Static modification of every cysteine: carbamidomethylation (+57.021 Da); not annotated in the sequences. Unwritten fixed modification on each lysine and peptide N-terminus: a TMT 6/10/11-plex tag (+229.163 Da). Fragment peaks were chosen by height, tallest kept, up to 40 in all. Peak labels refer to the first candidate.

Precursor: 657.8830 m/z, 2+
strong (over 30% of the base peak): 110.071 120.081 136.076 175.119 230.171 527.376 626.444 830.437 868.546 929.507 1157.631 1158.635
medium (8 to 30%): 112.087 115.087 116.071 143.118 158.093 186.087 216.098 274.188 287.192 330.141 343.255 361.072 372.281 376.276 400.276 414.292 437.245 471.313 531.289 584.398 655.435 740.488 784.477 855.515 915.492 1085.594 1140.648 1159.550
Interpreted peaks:
| m/z | ion |
|---|---|
| 175.119 | y(1) |
| 230.171 | whole tag |
| 158.093 | y(1)-NH3 |
| 784.477 | b(6) |
| 655.435 | b(5) |
| 471.313 | b(3) |
| 531.289 | y(5) |
| 855.515 | b(7) |
| 584.398 | b(4) |
| 400.276 | b(2) |
| 287.192 | b(1) |
| 915.492 | y(9) |
| 1140.648 | b(10) |
| 112.087 | Imm-R-NH3 |
| 330.141 | y(3)-NH3 |
| 372.281 | a(2) |
Candidates, best first:
1. GLALAEALGDR, probability 0.99
Mods: only the fixed ones
Molecular formula: C54[13C]4H100N15[15N]O18
Error: +0.6 ppm
Share of listed intensity explained: 40%
Cleavages seen: 8 of 10
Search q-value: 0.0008
From protein: Imidazoleglycerol-phosphate dehydratase (hisB, Q31S12)
Species: Synechococcus elongatus
Observed mass: 1313.751 Da
Peptide ends: one end was not made by the enzyme
Order taken from the database: L8-D10

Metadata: The sample originates from Synechococcus elongatus PCC 7942 = FACHB-805. Experimental condition: strain: PCC 7942; time: dawn; extract: insoluble pellet fraction. Cleavage enzyme: trypsin. Mass spectrometer Orbitrap Fusion Lumos, fragmentation HCD.